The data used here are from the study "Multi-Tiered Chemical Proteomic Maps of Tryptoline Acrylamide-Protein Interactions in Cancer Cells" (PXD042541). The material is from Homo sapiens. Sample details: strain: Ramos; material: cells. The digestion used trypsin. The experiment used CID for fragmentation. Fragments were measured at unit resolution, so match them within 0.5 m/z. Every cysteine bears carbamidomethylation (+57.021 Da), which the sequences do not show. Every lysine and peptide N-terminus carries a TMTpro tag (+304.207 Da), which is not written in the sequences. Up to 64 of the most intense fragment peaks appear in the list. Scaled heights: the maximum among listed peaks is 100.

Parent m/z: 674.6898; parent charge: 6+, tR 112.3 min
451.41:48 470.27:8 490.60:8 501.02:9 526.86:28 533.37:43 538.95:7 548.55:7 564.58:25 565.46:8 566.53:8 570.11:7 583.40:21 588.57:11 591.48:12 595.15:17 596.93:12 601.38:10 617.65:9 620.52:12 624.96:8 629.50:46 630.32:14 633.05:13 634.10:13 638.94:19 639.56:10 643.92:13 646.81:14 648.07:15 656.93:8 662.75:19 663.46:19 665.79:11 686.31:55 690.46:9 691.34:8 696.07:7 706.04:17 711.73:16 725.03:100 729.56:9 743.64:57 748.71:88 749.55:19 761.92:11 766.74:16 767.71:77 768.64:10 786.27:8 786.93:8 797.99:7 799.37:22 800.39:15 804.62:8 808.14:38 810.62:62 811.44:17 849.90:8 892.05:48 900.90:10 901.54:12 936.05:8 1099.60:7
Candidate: SKDILVDLGHLEGADAGEEDLEQQFHYHLR, probability 99%
Calculated monoisotopic mass: 4042.0682 Da; Share of listed intensity explained: 46%; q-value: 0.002; Organism: Homo sapiens; Order not fixed by the main ion series: S1-D3, L8-D15, A16-G17, E22-R30
Fragment matches: {"725.03": "b15^3+", "748.71": "b16^3+ or y19^3+", "767.71": "b17^3+", "810.62": "b18^3+", "743.64": "y11^2+", "892.05": "b20^3+", "629.50": "y9^2+", "808.14": "y12^2+", "526.86": "b4^2+", "583.40": "b5^2+", "633.05": "b6^2+", "900.90": "y14^2+ or b11^2+", "690.46": "b7^2+", "470.27": "b3^2+"}